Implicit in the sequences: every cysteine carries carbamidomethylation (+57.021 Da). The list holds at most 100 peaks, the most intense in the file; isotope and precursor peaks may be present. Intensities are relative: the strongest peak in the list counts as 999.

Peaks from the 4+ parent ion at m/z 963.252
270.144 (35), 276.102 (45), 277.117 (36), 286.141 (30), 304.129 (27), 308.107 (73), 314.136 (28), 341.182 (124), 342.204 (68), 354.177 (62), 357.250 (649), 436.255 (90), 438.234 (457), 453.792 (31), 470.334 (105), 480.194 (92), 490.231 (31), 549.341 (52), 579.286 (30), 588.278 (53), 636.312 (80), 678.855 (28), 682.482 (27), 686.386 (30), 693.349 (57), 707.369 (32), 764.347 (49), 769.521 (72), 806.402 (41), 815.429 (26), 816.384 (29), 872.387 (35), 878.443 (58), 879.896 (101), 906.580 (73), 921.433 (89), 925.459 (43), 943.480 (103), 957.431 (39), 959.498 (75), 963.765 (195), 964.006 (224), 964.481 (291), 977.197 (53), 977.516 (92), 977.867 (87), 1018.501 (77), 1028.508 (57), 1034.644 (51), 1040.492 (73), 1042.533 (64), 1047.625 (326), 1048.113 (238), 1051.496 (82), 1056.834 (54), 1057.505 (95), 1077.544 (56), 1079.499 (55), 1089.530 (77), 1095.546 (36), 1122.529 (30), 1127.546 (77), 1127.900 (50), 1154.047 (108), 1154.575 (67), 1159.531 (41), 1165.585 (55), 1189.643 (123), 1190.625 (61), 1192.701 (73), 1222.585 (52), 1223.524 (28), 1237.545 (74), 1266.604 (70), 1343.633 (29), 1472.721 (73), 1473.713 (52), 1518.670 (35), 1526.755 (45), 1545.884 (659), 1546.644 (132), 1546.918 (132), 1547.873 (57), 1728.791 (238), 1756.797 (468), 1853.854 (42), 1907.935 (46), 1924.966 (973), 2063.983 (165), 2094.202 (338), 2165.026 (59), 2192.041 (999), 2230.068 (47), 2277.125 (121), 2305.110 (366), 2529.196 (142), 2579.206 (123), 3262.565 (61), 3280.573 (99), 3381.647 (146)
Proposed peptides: unknown
Precursor neutral mass: 3848.979 Da

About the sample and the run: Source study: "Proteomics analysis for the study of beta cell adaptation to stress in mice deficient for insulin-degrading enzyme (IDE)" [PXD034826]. This one is from Mus musculus. The protease used was trypsin. The mass spectrometer was timsTOF. Fragment peaks have been charge-reduced to 1+ wherever their charge could be determined.